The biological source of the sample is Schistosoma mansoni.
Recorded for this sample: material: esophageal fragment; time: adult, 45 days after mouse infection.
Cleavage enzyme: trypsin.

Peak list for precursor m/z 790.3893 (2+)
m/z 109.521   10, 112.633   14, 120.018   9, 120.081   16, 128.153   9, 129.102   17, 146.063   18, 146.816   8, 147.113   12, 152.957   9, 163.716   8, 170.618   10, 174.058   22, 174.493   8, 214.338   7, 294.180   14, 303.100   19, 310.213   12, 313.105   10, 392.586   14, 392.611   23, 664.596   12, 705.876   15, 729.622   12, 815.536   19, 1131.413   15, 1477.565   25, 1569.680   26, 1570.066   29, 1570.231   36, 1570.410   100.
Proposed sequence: [Acetyl]-MEMTDDPLVLVFK (0.90)
Calculated monoisotopic mass: 1578.7674 Da; Explained intensity: 27%; Backbone bonds with an ion: 5 of 12; Observed mass: 1578.764 Da; Order taken from the database: M3-D6, P7-V11
Identified fragments: 120.081 = immonium F, 129.102 = y1-H2O, 146.063 = a1, 147.113 = y1, 174.058 = b1, 294.180 = y2, 303.100 = b2, 310.213 = int. PLV, 815.536 = y7